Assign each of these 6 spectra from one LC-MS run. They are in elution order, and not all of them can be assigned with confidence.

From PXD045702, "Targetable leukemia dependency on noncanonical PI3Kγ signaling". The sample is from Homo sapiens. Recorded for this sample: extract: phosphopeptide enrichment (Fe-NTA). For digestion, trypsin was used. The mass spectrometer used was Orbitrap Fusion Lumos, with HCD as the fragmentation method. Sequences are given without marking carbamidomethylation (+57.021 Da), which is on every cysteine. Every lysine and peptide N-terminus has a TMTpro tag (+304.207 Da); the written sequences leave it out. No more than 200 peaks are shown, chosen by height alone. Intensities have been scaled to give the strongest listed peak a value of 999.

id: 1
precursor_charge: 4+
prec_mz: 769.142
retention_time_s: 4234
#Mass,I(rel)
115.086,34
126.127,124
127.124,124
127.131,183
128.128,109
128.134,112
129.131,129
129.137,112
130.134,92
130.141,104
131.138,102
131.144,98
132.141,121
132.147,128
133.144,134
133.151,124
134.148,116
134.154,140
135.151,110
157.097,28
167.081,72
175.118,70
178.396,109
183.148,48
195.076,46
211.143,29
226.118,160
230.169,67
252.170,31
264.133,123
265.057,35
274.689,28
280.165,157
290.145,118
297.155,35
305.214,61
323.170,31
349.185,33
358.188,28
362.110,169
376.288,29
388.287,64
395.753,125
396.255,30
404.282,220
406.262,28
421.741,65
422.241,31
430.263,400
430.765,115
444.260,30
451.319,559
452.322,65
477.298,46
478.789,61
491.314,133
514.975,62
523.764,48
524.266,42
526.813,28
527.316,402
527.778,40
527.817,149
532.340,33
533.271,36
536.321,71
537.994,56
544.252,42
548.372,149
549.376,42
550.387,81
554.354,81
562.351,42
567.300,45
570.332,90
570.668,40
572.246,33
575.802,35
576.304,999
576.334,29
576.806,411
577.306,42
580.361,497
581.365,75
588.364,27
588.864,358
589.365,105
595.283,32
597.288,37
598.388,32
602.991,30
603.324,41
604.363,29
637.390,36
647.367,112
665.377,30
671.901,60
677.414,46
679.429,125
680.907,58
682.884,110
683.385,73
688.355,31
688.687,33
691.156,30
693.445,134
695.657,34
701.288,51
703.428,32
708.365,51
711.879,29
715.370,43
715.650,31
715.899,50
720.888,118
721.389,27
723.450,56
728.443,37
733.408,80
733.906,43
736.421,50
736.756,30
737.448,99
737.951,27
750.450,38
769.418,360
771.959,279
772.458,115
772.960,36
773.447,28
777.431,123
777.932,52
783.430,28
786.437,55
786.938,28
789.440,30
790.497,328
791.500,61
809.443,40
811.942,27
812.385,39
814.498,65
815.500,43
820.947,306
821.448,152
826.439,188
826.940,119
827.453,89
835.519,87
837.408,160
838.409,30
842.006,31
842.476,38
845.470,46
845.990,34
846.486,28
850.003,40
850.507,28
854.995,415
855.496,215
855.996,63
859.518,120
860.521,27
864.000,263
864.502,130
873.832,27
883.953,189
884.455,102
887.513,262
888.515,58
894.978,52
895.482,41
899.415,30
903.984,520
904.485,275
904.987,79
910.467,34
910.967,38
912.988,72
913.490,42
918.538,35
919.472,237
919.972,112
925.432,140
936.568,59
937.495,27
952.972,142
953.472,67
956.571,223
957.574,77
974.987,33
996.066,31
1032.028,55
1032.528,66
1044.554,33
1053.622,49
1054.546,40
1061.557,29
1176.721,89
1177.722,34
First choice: VSPSKS(+79.97)PSLS(+79.97)PSPPS(+79.97)PLEK
ID confidence: probable, 85%
Close rivals: VSPSKS(+79.97)PSLSPS(+79.97)PPS(+79.97)PLEK [outside chance, 10%]; VSPSKS(+79.97)PS(+79.97)LSPSPPS(+79.97)PLEK [outside chance, 5%]
These differ only in where the modification sits.
Share of listed intensity explained: 52%
From protein: Microtubule-associated protein 1B (MAP1B, P46821)
Interpreted peaks (first sequence): reporter ion 126.13 | reporter ion 127.12 | reporter ion 127.13 | reporter ion 128.13 | reporter ion 128.13 | reporter ion 129.13 | reporter ion 129.14 | reporter ion 130.13 | reporter ion 130.14 | reporter ion 131.14 | reporter ion 131.14 | reporter ion 132.14 | reporter ion 132.15 | reporter ion 133.14 | reporter ion 133.15 | reporter ion 134.15 | reporter ion 134.15 | reporter ion 135.15 | internal PL-CO 183.15 | internal PL 211.14 | internal S(+79.97)P 265.06 | intact tag 305.21 | internal PPS(+79.97) 362.11 | a1 376.29 | y4++ 395.75 | y4++ isotope 396.26 | b1 404.28 | y5-H3PO4++ 430.26 | y5-H3PO4++ isotope 430.77 | y1 451.32 | y1 isotope 452.32 | y6-H3PO4++ 478.79 | b2 491.31 | y7-H3PO4++ 527.32 | y6++ 527.78 | y7-H3PO4++ isotope 527.82 | b5++ 554.35 | y2-H2O 562.35 | y7-H2O++ 567.30 | internal PPS(+79.97)PL 572.25 | y7++ 576.30 | y7++ isotope 576.81 | y7++ 2nd isotope 577.31 | y2 580.36 | y2 isotope 581.37 | b3 588.36 | b6-H3PO4++ 588.86 | b6-H3PO4++ isotope 589.37 | b7-H3PO4++ 637.39 | b8-H3PO4++ 680.91 | y3 693.45 | internal PPS(+79.97)PLE 701.29 | b8-H2O++ 720.89 | b8-H2O++ isotope 721.39 | b9-H3PO4++ 737.45 | b9-H3PO4++ isotope 737.95 | b9-H2O++ 777.43 | b9-H2O++ isotope 777.93 | b9++ 786.44 | b9++ isotope 786.94 | y4 790.50 | y4 isotope 791.50 | b10-H3PO4++ 820.95 | b10-H3PO4++ isotope 821.45 | y5-H3PO4 859.52 | y5-H3PO4 isotope 860.52 | b12-H3PO4++ 912.99 | b12-H3PO4++ isotope 913.49 | b12-H2O++ 952.97 | b12-H2O++ isotope 953.47 | y6-H3PO4 956.57 | y6-H3PO4 isotope 957.57 | y7-H3PO4 1053.62 | y6 1054.55 | b6-H3PO4 1176.72 | b6-H3PO4 isotope 1177.72

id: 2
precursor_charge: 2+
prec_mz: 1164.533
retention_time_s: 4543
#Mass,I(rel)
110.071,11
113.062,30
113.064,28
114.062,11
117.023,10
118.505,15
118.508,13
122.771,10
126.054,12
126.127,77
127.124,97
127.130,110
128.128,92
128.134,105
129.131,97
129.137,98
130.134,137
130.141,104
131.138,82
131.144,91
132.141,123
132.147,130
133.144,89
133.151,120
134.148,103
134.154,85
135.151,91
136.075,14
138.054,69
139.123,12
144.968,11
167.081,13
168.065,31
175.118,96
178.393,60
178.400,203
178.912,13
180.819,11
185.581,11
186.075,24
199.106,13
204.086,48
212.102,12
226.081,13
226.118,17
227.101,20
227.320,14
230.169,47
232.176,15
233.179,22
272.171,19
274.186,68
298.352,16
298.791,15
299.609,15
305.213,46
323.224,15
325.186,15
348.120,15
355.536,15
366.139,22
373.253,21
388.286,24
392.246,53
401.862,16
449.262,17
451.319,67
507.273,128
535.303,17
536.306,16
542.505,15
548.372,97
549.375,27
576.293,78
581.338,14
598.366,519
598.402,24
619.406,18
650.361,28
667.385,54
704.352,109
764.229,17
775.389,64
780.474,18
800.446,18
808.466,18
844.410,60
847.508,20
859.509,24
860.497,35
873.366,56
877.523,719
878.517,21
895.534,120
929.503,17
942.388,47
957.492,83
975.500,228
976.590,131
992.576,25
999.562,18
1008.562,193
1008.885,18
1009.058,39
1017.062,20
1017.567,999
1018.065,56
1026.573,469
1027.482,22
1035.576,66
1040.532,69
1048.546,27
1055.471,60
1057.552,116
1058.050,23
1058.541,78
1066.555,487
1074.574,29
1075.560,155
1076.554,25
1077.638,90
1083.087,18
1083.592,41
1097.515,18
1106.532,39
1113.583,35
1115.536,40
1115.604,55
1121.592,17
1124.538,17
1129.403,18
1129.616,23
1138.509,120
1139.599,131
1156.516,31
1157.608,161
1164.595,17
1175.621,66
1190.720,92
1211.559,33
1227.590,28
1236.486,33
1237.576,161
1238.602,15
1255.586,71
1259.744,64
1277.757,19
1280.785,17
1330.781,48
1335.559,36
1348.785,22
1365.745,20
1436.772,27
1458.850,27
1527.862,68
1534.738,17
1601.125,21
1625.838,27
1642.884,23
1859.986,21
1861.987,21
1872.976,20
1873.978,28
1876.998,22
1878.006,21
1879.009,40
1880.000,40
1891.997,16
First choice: SDS(+79.97)QAS(+79.97)LTVPLS(+79.97)PQVVR
ID confidence: secure, 99%
Share of listed intensity explained: 47%
From protein: Guanine nucleotide exchange protein SMCR8 (SMCR8, Q8TEV9)
Interpreted peaks: reporter ion 126.13 | reporter ion 127.12 | reporter ion 127.13 | reporter ion 128.13 | reporter ion 128.13 | reporter ion 129.13 | reporter ion 129.14 | reporter ion 130.13 | reporter ion 130.14 | reporter ion 131.14 | reporter ion 131.14 | reporter ion 132.14 | reporter ion 132.15 | reporter ion 133.14 | reporter ion 133.15 | reporter ion 134.15 | reporter ion 134.15 | reporter ion 135.15 | y1 175.12 | y2 274.19 | intact tag 305.21 | internal PQV 325.19 | y3 373.25 | b1 392.25 | b2 507.27 | b3-H3PO4 576.29 | y5-NH3 581.34 | y5 598.37 | y6-H3PO4 667.39 | b4-H3PO4 704.35 | b5-H3PO4 775.39 | y7-H3PO4 780.47 | b5 873.37 | y8-H3PO4 877.52 | b6-H3PO4 942.39 | y8-H2O 957.49 | y8 975.50 | y9-H3PO4 976.59 | b7-H3PO4 1055.47 | y9-NH3 1057.55 | y9 1074.57 | y10-H3PO4 1077.64 | precursor-H3PO4++ 1115.54 | b8-H3PO4 1156.52 | y10-H2O 1157.61 | y10 1175.62 | y11-H3PO4 1190.72 | b8-H2O 1236.49 | b9-H3PO4 1255.59 | b9-H2O 1335.56

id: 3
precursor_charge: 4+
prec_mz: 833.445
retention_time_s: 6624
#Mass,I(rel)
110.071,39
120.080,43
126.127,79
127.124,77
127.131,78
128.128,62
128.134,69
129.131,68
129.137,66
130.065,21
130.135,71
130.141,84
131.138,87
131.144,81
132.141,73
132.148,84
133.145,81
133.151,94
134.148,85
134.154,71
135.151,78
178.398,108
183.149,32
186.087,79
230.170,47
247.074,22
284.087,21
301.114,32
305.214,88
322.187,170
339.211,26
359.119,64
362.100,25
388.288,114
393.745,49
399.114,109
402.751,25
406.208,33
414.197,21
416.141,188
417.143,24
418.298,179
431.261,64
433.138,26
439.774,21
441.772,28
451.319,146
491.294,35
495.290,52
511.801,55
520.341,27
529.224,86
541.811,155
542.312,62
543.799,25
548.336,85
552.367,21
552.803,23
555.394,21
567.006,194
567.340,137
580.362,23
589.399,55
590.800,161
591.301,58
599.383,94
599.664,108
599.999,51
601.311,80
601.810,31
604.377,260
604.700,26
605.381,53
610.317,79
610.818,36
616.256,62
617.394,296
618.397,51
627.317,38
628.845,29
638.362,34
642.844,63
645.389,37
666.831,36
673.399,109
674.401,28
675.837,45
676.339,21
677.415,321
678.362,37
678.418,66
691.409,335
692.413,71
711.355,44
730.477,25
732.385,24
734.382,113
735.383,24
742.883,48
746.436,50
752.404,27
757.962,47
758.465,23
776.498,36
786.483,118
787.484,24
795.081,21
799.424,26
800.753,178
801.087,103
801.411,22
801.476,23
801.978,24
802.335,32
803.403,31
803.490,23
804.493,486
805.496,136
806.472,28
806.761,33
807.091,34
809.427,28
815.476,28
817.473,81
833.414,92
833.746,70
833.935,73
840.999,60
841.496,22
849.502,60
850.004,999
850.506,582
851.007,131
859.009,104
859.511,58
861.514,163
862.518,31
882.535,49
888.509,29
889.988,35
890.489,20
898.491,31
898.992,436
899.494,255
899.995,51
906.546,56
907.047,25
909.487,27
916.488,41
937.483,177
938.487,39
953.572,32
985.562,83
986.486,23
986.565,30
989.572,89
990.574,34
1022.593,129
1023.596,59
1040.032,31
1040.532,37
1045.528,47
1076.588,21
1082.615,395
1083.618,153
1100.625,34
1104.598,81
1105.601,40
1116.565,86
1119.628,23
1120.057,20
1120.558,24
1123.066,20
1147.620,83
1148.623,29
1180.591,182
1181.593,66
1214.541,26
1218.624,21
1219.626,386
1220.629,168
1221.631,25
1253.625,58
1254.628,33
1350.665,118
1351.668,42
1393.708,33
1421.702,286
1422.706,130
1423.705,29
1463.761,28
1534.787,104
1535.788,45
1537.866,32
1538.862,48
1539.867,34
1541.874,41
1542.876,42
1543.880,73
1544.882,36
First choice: LWSLGQDDMAIPSKPPAAS(+79.97)PEK
ID confidence: secure, 99%
Share of listed intensity explained: 68%
From protein: DENN domain-containing protein 1A (DENND1A, Q8TEH3)
Interpreted peaks: reporter ion 126.13 | reporter ion 127.12 | reporter ion 127.13 | reporter ion 128.13 | reporter ion 128.13 | reporter ion 129.13 | reporter ion 129.14 | reporter ion 130.14 | reporter ion 130.14 | reporter ion 131.14 | reporter ion 131.14 | reporter ion 132.14 | reporter ion 132.15 | reporter ion 133.15 | reporter ion 133.15 | reporter ion 134.15 | reporter ion 134.15 | reporter ion 135.15 | internal GQ 186.09 | internal DM 247.07 | internal GQD 301.11 | intact tag 305.21 | y3++ 339.21 | internal QDD 359.12 | internal DDM 362.10 | y4-NH3++ 414.20 | internal GQDD 416.14 | internal GQDD isotope 417.14 | b1 418.30 | internal DDMA 433.14 | y1 451.32 | internal SK 520.34 | y8-H3PO4++ 541.81 | y8-H3PO4++ isotope 542.31 | y2 580.36 | y8++ 590.80 | y8++ isotope 591.30 | internal PSK-H2O 599.38 | y11+++ 599.66 | y11+++ isotope 600.00 | b2 604.38 | b2 isotope 605.38 | internal PSK 617.39 | internal PSK isotope 618.40 | b3-H2O 673.40 | b3-H2O isotope 674.40 | y3 677.42 | y3 isotope 678.42 | b3 691.41 | b3 isotope 692.41 | internal IPSK 730.48 | y4-H3PO4 746.44 | y9-H3PO4++ 757.96 | y9-H3PO4++ isotope 758.47 | a4 776.50 | b4-H2O 786.48 | b4-H2O isotope 787.48 | y10-H3PO4++ 801.48 | y10-H3PO4++ isotope 801.98 | b4 804.49 | b4 isotope 805.50 | y5-H3PO4 817.47 | y11-H3PO4++ 850.00 | y11-H3PO4++ isotope 850.51 | y11-H3PO4++ 2nd isotope 851.01 | b5 861.51 | b5 isotope 862.52 | internal PSKPPA 882.54 | y6-H3PO4 888.51 | y11-H2O++ 889.99 | y11-H2O++ isotope 890.49 | y11++ 898.99 | y11++ isotope 899.49 | y11++ 2nd isotope 900.00 | y12-H3PO4++ 906.55 | y12-H3PO4++ isotope 907.05 | y7-H3PO4 985.56 | y6 986.49 | y7-H3PO4 isotope 986.57 | b6 989.57 | b6 isotope 990.57 | y8-H3PO4 1082.62 | y8-H3PO4 isotope 1083.62 | b7 1104.60 | b7 isotope 1105.60 | y8 1180.59 | y8 isotope 1181.59 | b8 1219.63 | b8 isotope 1220.63 | b8 2nd isotope 1221.63 | b9 1350.67 | b9 isotope 1351.67 | a10 1393.71 | b10 1421.70 | b10 isotope 1422.71 | b10 2nd isotope 1423.71 | b11 1534.79 | b11 isotope 1535.79

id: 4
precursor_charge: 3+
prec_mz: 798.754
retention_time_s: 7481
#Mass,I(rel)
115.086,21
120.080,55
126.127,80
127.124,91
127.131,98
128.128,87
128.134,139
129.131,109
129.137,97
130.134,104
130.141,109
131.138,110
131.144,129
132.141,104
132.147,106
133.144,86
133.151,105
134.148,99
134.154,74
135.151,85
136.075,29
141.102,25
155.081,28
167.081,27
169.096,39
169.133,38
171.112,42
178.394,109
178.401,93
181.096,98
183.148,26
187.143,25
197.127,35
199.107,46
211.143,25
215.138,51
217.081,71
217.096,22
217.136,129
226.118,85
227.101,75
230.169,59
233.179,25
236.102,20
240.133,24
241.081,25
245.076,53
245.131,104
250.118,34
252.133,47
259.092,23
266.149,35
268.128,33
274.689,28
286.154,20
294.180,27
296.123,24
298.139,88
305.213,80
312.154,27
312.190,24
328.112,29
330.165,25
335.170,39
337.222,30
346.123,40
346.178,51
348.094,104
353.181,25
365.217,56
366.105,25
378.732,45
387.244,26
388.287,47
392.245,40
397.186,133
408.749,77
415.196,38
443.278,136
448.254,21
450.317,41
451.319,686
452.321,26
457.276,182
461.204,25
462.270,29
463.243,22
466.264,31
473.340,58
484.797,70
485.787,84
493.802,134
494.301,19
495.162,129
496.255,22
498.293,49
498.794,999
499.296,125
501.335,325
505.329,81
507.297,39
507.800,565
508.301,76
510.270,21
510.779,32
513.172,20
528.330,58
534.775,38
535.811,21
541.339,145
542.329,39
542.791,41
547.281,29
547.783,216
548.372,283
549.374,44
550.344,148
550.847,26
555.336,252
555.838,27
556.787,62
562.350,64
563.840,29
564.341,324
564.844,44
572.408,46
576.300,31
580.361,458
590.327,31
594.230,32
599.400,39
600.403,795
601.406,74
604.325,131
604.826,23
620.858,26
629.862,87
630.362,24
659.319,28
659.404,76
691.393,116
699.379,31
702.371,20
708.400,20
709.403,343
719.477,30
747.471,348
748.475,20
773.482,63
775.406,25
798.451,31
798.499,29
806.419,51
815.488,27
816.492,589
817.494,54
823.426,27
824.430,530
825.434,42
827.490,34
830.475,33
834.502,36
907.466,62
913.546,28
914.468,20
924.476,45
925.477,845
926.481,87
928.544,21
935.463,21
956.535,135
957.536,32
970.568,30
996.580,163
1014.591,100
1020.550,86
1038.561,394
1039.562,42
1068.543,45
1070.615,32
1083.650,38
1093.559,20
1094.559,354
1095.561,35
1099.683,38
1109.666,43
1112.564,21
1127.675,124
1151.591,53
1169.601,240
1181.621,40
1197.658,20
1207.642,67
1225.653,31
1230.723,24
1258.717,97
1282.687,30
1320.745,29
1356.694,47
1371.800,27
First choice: PVVFS(+79.97)PTLMLTDEEK
ID confidence: secure, 99%
Share of listed intensity explained: 57%
From protein: Ubiquitin carboxyl-terminal hydrolase 8 (USP8, P40818)
Interpreted peaks: Imm-F 120.08 | reporter ion 126.13 | reporter ion 127.12 | reporter ion 127.13 | reporter ion 128.13 | reporter ion 128.13 | reporter ion 129.13 | reporter ion 129.14 | reporter ion 130.13 | reporter ion 130.14 | reporter ion 131.14 | reporter ion 131.14 | reporter ion 132.14 | reporter ion 132.15 | reporter ion 133.14 | reporter ion 133.15 | reporter ion 134.15 | reporter ion 134.15 | reporter ion 135.15 | internal PT-CO 171.11 | internal PT-H2O 181.10 | internal TL-CO 187.14 | internal TL-H2O 197.13 | internal PT 199.11 | internal TL 215.14 | internal TD 217.08 | internal LM-CO 217.14 | internal EE-H2O 241.08 | internal DE 245.08 | internal LM 245.13 | internal EE 259.09 | internal PTL-H2O 294.18 | intact tag 305.21 | internal LTD-H2O 312.15 | internal PTL 312.19 | internal TDE-H2O 328.11 | internal LTD 330.17 | internal TDE 346.12 | internal TLM 346.18 | internal S(+79.97)PT-H2O 348.09 | internal S(+79.97)PT 366.11 | y1 451.32 | y1 isotope 452.32 | internal MLTD 461.20 | y5++ 463.24 | a2 473.34 | b2 501.34 | y6-H2O++ 510.78 | internal FS(+79.97)PT 513.17 | y2-H2O 562.35 | a3 572.41 | y7-H2O++ 576.30 | y2 580.36 | b3 600.40 | b3 isotope 601.41 | y3-H2O 691.39 | y3 709.40 | a4 719.48 | b4 747.47 | b4 isotope 748.48 | y11-H3PO4++ 775.41 | y4-H2O 806.42 | b5-H3PO4 816.49 | b5-H3PO4 isotope 817.49 | y4 824.43 | y4 isotope 825.43 | y5-H2O 907.47 | b6-H3PO4 913.55 | b5 914.47 | y5 925.48 | y5 isotope 926.48 | b7-H3PO4 1014.59 | y6-H2O 1020.55 | y6 1038.56 | y6 isotope 1039.56 | b7-H2O 1094.56 | b7-H2O isotope 1095.56 | b7 1112.56 | b8-H3PO4 1127.68 | y7-H2O 1151.59 | y7 1169.60 | a8 1197.66 | b8-H2O 1207.64 | b8 1225.65 | b9-H3PO4 1258.72 | y8 1282.69 | b9 1356.69 | b10-H3PO4 1371.80

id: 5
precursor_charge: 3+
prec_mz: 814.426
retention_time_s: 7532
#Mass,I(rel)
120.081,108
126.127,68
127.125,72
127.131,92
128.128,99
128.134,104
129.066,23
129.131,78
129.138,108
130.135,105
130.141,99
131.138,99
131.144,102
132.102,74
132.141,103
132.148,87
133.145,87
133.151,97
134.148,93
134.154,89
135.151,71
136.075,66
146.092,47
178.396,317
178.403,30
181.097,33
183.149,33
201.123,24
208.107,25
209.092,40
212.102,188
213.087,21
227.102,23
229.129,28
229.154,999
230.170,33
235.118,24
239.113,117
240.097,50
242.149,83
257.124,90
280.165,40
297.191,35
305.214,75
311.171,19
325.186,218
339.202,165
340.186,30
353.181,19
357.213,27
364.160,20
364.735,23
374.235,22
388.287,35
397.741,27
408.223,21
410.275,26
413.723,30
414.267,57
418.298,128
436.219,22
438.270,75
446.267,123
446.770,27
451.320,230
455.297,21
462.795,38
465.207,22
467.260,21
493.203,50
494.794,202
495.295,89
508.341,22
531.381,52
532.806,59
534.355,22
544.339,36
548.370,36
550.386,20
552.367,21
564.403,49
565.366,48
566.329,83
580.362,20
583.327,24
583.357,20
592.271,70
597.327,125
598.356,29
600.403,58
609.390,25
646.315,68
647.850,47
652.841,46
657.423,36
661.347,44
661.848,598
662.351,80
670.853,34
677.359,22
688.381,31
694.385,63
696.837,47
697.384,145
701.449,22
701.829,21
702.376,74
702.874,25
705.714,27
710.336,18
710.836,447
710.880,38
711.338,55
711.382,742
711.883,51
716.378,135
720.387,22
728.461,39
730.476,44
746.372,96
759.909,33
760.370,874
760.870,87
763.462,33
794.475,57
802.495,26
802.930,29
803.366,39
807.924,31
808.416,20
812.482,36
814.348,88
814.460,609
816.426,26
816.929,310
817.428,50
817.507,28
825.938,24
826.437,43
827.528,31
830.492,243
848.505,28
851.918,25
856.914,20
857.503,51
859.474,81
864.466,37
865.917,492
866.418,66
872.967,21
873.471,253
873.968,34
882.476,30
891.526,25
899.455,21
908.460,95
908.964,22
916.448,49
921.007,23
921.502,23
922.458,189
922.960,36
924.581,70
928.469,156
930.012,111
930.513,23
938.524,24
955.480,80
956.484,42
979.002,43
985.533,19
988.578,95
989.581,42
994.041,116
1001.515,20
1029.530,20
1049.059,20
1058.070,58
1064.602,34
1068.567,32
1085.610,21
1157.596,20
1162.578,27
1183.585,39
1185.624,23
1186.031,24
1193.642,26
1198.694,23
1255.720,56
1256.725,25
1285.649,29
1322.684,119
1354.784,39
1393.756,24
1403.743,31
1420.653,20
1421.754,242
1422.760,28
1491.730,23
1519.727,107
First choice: LLS(+79.97)TEPHEEVPNILQQPL
ID confidence: favoured, 80%
Close rivals: LLST(+79.97)EPHEEVPNILQQPL [outside chance, 20%]
These differ only in where the modification sits.
From protein: Mediator of RNA polymerase II transcription subunit 13 (MED13, Q9UHV7)
Interpreted peaks (first sequence): reporter ion 126.13 | reporter ion 127.13 | reporter ion 127.13 | reporter ion 128.13 | reporter ion 128.13 | reporter ion 129.13 | reporter ion 129.14 | reporter ion 130.14 | reporter ion 130.14 | reporter ion 131.14 | reporter ion 131.14 | reporter ion 132.14 | reporter ion 132.15 | reporter ion 133.15 | reporter ion 133.15 | reporter ion 134.15 | reporter ion 134.15 | reporter ion 135.15 | internal EP-H2O 209.09 | internal PN 212.10 | internal EP 227.10 | internal QQ-CO 229.13 | y2 229.15 | internal PH 235.12 | internal LQ 242.15 | internal QQ 257.12 | intact tag 305.21 | internal VPN 311.17 | internal PNI 325.19 | y3-H2O 339.20 | y3-NH3 340.19 | y3 357.21 | internal EPH 364.16 | b1 418.30 | internal PNIL 438.27 | internal TEPH 465.21 | y4-H2O 467.26 | internal EPHE 493.20 | b2 531.38 | b7-H3PO4++ 532.81 | internal PNILQ 566.33 | internal PHEEV 592.27 | b8-H3PO4++ 597.33 | y5 598.36 | b3-H3PO4 600.40 | b8++ 646.32 | b9-H3PO4++ 661.85 | b9-H3PO4++ isotope 662.35 | internal PNILQQ 694.39 | b4-H3PO4 701.45 | b9-H2O++ 701.83 | b9++ 710.84 | b9++ isotope 711.34 | b10-H3PO4++ 711.38 | b10-H3PO4++ isotope 711.88 | b11-H3PO4++ 759.91 | b10++ 760.37 | b10++ isotope 760.87 | b12-H3PO4++ 816.93 | b12-H3PO4++ isotope 817.43 | b5-H3PO4 830.49 | b12-H2O++ 856.91 | b12++ 865.92 | b12++ isotope 866.42 | b13-H3PO4++ 873.47 | b13-H3PO4++ isotope 873.97 | b13++ 922.46 | b13++ isotope 922.96 | b5 928.47 | b14-H3PO4++ 930.01 | b14-H3PO4++ isotope 930.51 | b14++ 979.00 | b15-H3PO4++ 994.04 | b16-H3PO4++ 1058.07 | b7-H3PO4 1064.60 | b7 1162.58 | b8-H3PO4 1193.64 | b9-H3PO4 1322.68 | b9 1420.65 | b10-H3PO4 1421.75 | b10-H3PO4 isotope 1422.76 | a10 1491.73 | b10 1519.73

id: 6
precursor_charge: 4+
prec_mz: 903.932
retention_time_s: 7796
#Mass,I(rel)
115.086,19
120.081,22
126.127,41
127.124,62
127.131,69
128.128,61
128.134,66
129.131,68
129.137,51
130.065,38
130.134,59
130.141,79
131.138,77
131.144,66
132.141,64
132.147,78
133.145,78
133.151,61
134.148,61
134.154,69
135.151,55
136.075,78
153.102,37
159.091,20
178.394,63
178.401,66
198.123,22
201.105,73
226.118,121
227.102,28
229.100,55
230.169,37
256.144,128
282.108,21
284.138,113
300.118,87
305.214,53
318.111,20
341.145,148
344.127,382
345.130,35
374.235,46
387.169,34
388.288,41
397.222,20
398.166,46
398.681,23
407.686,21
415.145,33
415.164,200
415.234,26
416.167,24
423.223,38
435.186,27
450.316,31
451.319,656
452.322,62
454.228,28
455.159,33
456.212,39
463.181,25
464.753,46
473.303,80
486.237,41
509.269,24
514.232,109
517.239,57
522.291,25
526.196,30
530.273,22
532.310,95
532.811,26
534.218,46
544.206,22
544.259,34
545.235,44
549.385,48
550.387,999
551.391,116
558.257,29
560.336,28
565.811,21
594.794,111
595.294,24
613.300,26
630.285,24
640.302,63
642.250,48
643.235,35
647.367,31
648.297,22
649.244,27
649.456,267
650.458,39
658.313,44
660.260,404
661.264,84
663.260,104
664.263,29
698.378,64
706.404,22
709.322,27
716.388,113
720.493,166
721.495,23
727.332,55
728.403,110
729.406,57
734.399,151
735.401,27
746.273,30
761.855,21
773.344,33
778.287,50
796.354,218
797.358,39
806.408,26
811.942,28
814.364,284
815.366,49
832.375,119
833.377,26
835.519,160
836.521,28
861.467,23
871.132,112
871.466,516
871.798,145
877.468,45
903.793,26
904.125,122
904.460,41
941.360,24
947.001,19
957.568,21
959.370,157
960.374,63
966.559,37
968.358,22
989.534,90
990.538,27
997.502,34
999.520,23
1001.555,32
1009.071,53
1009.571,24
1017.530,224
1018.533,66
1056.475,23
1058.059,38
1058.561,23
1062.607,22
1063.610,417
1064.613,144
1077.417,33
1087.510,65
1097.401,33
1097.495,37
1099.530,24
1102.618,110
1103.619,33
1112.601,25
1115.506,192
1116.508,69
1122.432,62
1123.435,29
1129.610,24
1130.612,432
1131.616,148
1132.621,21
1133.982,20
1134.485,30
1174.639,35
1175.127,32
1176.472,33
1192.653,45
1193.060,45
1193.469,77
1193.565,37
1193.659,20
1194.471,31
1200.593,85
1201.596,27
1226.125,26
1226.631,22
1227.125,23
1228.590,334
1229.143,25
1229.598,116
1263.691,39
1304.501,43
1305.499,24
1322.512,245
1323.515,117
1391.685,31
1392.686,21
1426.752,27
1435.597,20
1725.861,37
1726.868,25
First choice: S(+79.97)VSSSPWLPQDGFDPSDYAEPMDAVVK
ID confidence: probable, 95%
Share of listed intensity explained: 66%
From protein: Rho GTPase-activating protein 35 (ARHGAP35, Q9NRY4)
Interpreted peaks: Imm-F 120.08 | reporter ion 126.13 | reporter ion 127.12 | reporter ion 127.13 | reporter ion 128.13 | reporter ion 128.13 | reporter ion 129.13 | reporter ion 129.14 | reporter ion 130.13 | reporter ion 130.14 | reporter ion 131.14 | reporter ion 131.14 | reporter ion 132.14 | reporter ion 132.15 | reporter ion 133.15 | reporter ion 133.15 | reporter ion 134.15 | reporter ion 134.15 | reporter ion 135.15 | Imm-Y 136.08 | Imm-W 159.09 | internal PQ-CO 198.12 | internal PM-CO 201.11 | internal PQ 226.12 | internal EP 227.10 | internal PM 229.10 | internal PW-CO 256.14 | internal DPS-H2O 282.11 | internal PW 284.14 | internal DPS 300.12 | intact tag 305.21 | internal MDA 318.11 | internal PQD 341.15 | internal PMD 344.13 | internal PMD isotope 345.13 | internal PWL 397.22 | internal PQDG 398.17 | internal DPSD 415.15 | internal PMDA 415.16 | internal PMDA isotope 416.17 | y1 451.32 | y1 isotope 452.32 | internal LPQD 454.23 | internal PSDY 463.18 | b2-H3PO4 473.30 | internal PMDAV 514.23 | y7++ 532.31 | y7++ isotope 532.81 | internal PSDYA 534.22 | internal PQDGF 545.24 | y2 550.39 | y2 isotope 551.39 | b3-H3PO4 560.34 | internal PMDAVV 613.30 | b3-H2O 640.30 | b4-H3PO4 647.37 | y3 649.46 | y3 isotope 650.46 | b3 658.31 | internal PQDGFD 660.26 | internal PQDGFD isotope 661.26 | internal PSDYAE 663.26 | internal PSDYAE isotope 664.26 | y4 720.49 | y4 isotope 721.50 | b4-H2O 727.33 | b5-H3PO4 734.40 | b5-H3PO4 isotope 735.40 | b5-H2O 814.36 | b5-H2O isotope 815.37 | b5 832.38 | b5 isotope 833.38 | y5 835.52 | y5 isotope 836.52 | y6 966.56 | b7-H3PO4 1017.53 | b7-H3PO4 isotope 1018.53 | y7 1063.61 | y7 isotope 1064.61 | a7 1087.51 | b7-H2O 1097.50 | b7 1115.51 | b7 isotope 1116.51 | b8-H3PO4 1130.61 | b8-H3PO4 isotope 1131.62 | b8-H3PO4 2nd isotope 1132.62 | y8-H2O 1174.64 | y8 1192.65 | y19++ 1193.06 | y19++ isotope 1193.57 | a8 1200.59 | a8 isotope 1201.60 | b8 1228.59 | b8 isotope 1229.60 | y9 1263.69 | y10 1426.75 | y13 1725.86 | y13 isotope 1726.87